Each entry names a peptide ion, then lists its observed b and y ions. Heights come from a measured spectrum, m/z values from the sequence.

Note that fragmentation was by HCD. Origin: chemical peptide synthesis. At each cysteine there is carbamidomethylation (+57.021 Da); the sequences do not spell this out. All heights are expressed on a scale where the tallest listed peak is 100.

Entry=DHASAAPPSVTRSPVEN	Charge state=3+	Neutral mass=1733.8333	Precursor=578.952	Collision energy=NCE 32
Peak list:
(133.061 41.0) "y1"
(253.093 31.0) "b2"
(262.103 7.0) "y2"
(324.130 20.0) "b3"
(325.648 7.0) "b7(2+)"
(374.175 2.0) "b8(2+)"
(411.162 9.0) "b4"
(458.225 3.0) "y4"
(482.199 23.0) "b5"
(543.283 4.0) "y10(2+)"
(545.257 2.0) "y5"
(553.237 100.0) "b6"
(591.809 21.0) "y11(2+)"
(595.799 3.0) "b12(2+)"
(639.315 5.0) "b13(2+)"
(650.289 4.0) "b7"
(687.842 2.0) "b14(2+)"
(701.358 4.0) "y6"
(737.376 6.0) "b15(2+)"
(801.897 3.0) "b16(2+)"
(802.405 18.0) "y7"
(834.374 2.0) "b9"
(901.474 6.0) "y8"
(988.506 10.0) "y9"
(1085.559 15.0) "y10"

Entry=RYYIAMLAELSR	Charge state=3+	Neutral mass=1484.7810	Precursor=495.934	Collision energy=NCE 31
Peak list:
(175.119 12.0) "y1"
(262.151 10.0) "y2"
(334.182 5.0) "b5(2+)"
(344.703 2.0) "y6(2+)"
(375.235 28.0) "y3"
(399.702 2.0) "b6(2+)"
(456.244 3.0) "b7(2+)"
(483.235 14.0) "b3"
(504.278 45.0) "y4"
(575.315 100.0) "y5"
(596.319 25.0) "b4"
(667.356 80.0) "b5"
(688.399 41.0) "y6"
(798.397 70.0) "b6"
(819.439 13.0) "y7"
(890.476 4.0) "y8"
(911.481 12.0) "b7"
(982.518 2.0) "b8"

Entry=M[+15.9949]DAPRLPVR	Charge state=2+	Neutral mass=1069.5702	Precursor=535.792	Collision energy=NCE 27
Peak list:
(175.119 24.0) "y1"
(263.070 4.0) "b2"
(334.107 4.0) "b3"
(369.243 4.0) "y6(2+)"
(371.240 3.0) "y3"
(404.761 100.0) "y7(2+)"
(484.324 3.0) "y4"
(700.345 2.0) "b6"
(896.466 13.0) "b8"

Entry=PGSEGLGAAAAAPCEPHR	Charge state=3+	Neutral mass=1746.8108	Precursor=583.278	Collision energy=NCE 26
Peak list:
(155.081 2.0) "b2"
(175.119 3.0) "y1"
(205.119 2.0) "y3(2+)"
(242.114 1.0) "b3"
(398.182 74.0) "y6(2+)"
(409.231 9.0) "y3"
(433.701 14.0) "y7(2+)"
(469.219 3.0) "y8(2+)"
(504.738 3.0) "y9(2+)"
(538.273 4.0) "y4"
(540.256 2.0) "y10(2+)"
(541.262 5.0) "b6"
(598.283 3.0) "b7"
(604.285 1.0) "y12(2+)"
(669.320 11.0) "b8"
(689.338 1.0) "y14(2+)"
(698.304 9.0) "y5"
(740.357 22.0) "b9"
(795.357 100.0) "y6"
(797.376 8.0) "y16(2+)"
(811.394 30.0) "b10"
(825.886 2.0) "y17(2+)"
(866.394 18.0) "y7"
(882.432 28.0) "b11"
(937.431 11.0) "y8"
(953.469 13.0) "b12"
(1008.468 4.0) "y9"
(1079.505 1.0) "y10"

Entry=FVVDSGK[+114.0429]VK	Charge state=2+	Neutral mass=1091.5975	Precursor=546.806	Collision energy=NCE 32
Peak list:
(147.113 2.0) "y1"
(246.181 2.0) "y2"
(247.144 43.0) "b2"
(346.213 2.0) "b3"
(423.738 1.0) "y7(2+)"
(461.239 1.0) "b4"
(488.319 3.0) "y3"
(545.341 8.0) "y4"
(632.373 33.0) "y5"
(747.400 50.0) "y6"
(846.468 100.0) "y7"
(945.536 7.0) "y8"

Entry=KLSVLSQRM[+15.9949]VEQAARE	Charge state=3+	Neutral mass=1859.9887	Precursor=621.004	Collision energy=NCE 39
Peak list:
(148.060 44.4) "y1"
(242.186 44.4) "b2"
(304.162 16.7) "y2"
(329.218 11.1) "b3"
(375.199 16.7) "y3"
(446.236 27.8) "y4"
(574.294 66.6) "y5"
(617.304 5.6) "y10(2+)"
(660.820 22.2) "y11(2+)"
(703.337 33.3) "y6"
(717.362 27.8) "y12(2+)"
(766.896 11.1) "y13(2+)"
(779.424 100.0) "b14(2+)"
(802.405 38.9) "y7"
(810.412 77.7) "y14(2+)"
(866.954 27.8) "y15(2+)"
(912.562 11.1) "b8"
(949.441 5.6) "y8"

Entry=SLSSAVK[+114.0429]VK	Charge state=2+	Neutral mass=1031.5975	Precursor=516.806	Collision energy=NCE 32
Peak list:
(147.113 4.0) "y1"
(201.123 39.0) "b2"
(246.181 5.0) "y2"
(288.155 6.0) "b3"
(416.748 3.0) "y7(2+)"
(446.225 1.0) "b5"
(488.319 26.0) "y3"
(587.388 24.0) "y4"
(658.425 23.0) "y5"
(745.457 28.0) "y6"
(832.489 100.0) "y7"

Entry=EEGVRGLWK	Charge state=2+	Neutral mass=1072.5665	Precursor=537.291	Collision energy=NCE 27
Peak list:
(147.113 100.0) "y1"
(259.092 18.0) "b2"
(316.114 4.0) "b3"
(333.192 49.0) "y2"
(371.198 1.0) "b7(2+)"
(379.737 1.0) "y6(2+)"
(408.248 61.0) "y7(2+)"
(446.276 1.0) "y3"
(464.238 7.0) "b8(2+)"
(472.769 64.0) "y8(2+)"
(503.298 13.0) "y4"
(571.283 7.0) "b5"
(628.305 2.0) "b6"
(659.399 8.0) "y5"
(741.389 47.0) "b7"
(758.467 3.0) "y6"
(815.489 35.0) "y7"
(927.468 74.0) "b8"
(944.531 6.0) "y8"

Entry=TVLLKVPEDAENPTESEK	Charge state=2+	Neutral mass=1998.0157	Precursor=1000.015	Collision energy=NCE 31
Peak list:
(147.113 3.0) "y1"
(201.123 29.0) "b2"
(276.155 2.0) "y2"
(314.207 61.0) "b3"
(363.187 7.0) "y3"
(427.292 20.0) "b4"
(492.230 2.0) "y4"
(555.386 9.0) "b5"
(593.278 1.0) "y5"
(654.455 49.0) "b6"
(673.291 5.0) "y12(2+)"
(690.330 24.0) "y6"
(722.826 2.0) "y13(2+)"
(751.508 1.0) "b7"
(786.873 4.0) "y14(2+)"
(804.373 12.0) "y7"
(843.415 3.0) "y15(2+)"
(899.957 2.0) "y16(2+)"
(933.416 3.0) "y8"
(1004.453 10.0) "y9"
(1119.480 5.0) "y10"
(1248.523 3.0) "y11"
(1309.700 3.0) "b12"
(1345.575 100.0) "y12"
(1444.644 23.0) "y13"
(1572.739 10.0) "y14"
(1685.823 2.0) "y15"

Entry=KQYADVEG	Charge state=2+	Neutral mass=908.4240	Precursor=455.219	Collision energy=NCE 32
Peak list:
(205.082 9.0) "y2"
(257.161 9.0) "b2"
(303.648 3.0) "b5(2+)"
(304.150 2.0) "y3"
(420.224 10.0) "b3"
(491.261 14.0) "b4"
(606.288 100.0) "b5"
(705.357 68.0) "b6"

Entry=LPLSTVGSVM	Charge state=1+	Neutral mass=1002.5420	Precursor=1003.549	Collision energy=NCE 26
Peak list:
(211.144 13.7) "b2"
(324.228 9.6) "b3"
(393.180 4.1) "y4"
(411.260 13.7) "b4"
(492.249 12.3) "y5"
(512.308 32.9) "b5"
(611.376 100.0) "b6"
(668.398 37.0) "b7"
(680.328 19.2) "y7"
(755.430 50.7) "b8"
(854.498 98.6) "b9"
(890.465 20.5) "y9"